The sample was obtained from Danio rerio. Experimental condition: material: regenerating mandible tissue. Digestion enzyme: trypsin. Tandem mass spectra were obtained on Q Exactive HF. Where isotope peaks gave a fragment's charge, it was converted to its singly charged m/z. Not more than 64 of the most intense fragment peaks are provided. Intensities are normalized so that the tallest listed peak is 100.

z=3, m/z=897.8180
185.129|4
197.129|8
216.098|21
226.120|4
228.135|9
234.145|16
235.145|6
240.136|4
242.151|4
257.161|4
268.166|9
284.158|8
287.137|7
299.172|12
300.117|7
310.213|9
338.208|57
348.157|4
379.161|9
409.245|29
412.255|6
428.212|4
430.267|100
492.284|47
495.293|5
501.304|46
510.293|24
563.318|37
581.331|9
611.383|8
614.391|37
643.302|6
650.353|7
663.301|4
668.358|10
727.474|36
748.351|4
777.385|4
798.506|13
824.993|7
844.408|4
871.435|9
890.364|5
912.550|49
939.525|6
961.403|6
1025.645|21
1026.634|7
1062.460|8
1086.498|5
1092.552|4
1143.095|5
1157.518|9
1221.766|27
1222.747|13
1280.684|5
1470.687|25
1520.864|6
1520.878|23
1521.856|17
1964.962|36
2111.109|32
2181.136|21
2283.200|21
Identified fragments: y2 +SK = 234.15, y4 +PV = 430.27, y5 +A = 501.30, y6 +L = 614.39, y7 +L = 727.47, y8 +A = 798.51, y9 +N = 912.55, y10 +L = 1025.65, y12 +PV = 1221.77, y12(2+) = 611.38, y15 +PSD = 1520.86, y16(2+) +K = 824.99, y20 = 2111.11, y22 +TA = 2283.20, b3 +[-17.0265]-QLL = 338.21, b4 +A = 409.25, b5 +T = 510.29, b6 +A = 581.33, b7 +S = 668.36, b14 = 1470.69, b19 = 1964.96, y4-H2O = 412.26, y5-H2O(2+) = 242.15, b5-H2O = 492.28, b6-H2O = 563.32, b7-H2O = 650.35, a2 = 197.13, a3 = 310.21, LA internal = 185.13, SQ internal = 216.10, LN internal = 228.14, QK internal = 257.16, APV internal = 268.17, PVS internal = 284.16, LNA internal = 299.17, PSD internal = 300.12, KPSD internal = 428.21, PVLNA internal = 495.29
Hits:
1. [-17.0265]-QLLATASC[+57.0215]SQKPSDPVLNALLAPVSK | 99%
Calculated mass: 2690.4313 Da
Share of listed intensity explained: 80%
Backbone bonds with an ion: 16 of 25
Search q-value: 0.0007
Protein: Adenylyl cyclase-associated protein (cap1, Q6YBS2)
Residues: 82-107
Observed mass: 2690.432 Da
Residues whose order the peaks leave open: Q1-L3, C8-Q10, P12-D14, P15-V16, P23-V24, S25-K26